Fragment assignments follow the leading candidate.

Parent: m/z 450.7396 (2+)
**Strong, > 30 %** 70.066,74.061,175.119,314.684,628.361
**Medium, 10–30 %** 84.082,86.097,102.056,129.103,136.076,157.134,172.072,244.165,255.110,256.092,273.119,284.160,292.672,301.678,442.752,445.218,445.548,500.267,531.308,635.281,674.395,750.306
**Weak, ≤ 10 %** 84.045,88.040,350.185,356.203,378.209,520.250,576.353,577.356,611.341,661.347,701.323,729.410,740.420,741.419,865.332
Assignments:
- y(4), 531.308
- y(5), 628.361
- y(5)^2, 314.684
- y(6), 729.410
- b(2), 172.072
- b(3), 273.119
- y(1)-H2O, 129.103
- y(6)-H2O^2, 356.203
- b(3)-H2O, 255.110
- b(3)-NH3, 256.092
- Imm-P, 70.066
- Imm-T, 74.061
- Imm-K-NH3, 84.082
Matches:
* NGTPPMRK	strong, 85%
* anything else	very weak, 15%
PTMs: none; Formula: C37H65N13O11S; Calculated mass: 899.4647 Da; Intensity explained: 51%; Cleavages seen: 3 of 7; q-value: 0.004; Taxon: Mus musculus
Probable co-eluting peptide: TRFDDDDRRR (3+, m/z 451.22): y(1) 175.119, b(4) 520.250, b(5) 635.281, b(6) 750.306, b(7) 865.332

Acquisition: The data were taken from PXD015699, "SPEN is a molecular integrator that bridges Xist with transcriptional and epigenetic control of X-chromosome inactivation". Source species: Mus musculus. Digestion protease: trypsin. Instrument: Q Exactive HF-X; fragmentation: HCD.